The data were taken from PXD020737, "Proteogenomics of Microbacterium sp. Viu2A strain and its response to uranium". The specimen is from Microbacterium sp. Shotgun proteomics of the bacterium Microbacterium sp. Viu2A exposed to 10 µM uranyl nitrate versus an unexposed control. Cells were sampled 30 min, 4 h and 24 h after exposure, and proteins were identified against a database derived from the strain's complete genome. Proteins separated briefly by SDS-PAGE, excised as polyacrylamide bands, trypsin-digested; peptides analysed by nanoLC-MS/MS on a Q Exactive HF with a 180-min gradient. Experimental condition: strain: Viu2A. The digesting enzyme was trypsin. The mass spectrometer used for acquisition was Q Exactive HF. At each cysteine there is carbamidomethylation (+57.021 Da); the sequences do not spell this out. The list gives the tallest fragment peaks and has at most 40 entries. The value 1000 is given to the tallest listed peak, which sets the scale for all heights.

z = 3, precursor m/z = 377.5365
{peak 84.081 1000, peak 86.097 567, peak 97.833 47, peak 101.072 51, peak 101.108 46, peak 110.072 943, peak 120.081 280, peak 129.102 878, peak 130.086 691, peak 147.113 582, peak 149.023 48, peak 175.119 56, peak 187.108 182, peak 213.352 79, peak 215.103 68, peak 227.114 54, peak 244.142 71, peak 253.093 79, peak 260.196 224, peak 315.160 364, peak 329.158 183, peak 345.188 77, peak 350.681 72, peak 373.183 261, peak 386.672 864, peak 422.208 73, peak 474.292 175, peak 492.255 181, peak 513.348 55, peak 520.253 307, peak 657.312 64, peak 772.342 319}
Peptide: SREFHDVLK
ID confidence: secure, 99%
Modifications: none
Formula: C50H79N15O15
Calculated mass: 1129.5880 Da
Precursor error: -0.3 ppm
Matched intensity: 91%
Cleavages seen: 7 of 8
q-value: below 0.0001
Neutral mass: 1129.588 Da
Residues the ladder does not order: S1-R2
Identified fragments: imm(K-17) 84.081, imm(H) 110.072, y1-18 129.102, b6(2+) 386.672, y1-17 130.086, y1 147.113, imm(L/I) 86.097, b6 772.342, b4 520.253, imm(F) 120.081, b3 373.183, y2 260.196, b5(2+) 329.158, internal-DV-28 187.108, a4 492.255, y4 474.292, internal-HD 253.093, a3 345.188, b2 244.142, internal-DV 215.103, b5 657.312, b2-17 227.114, imm(K) 101.108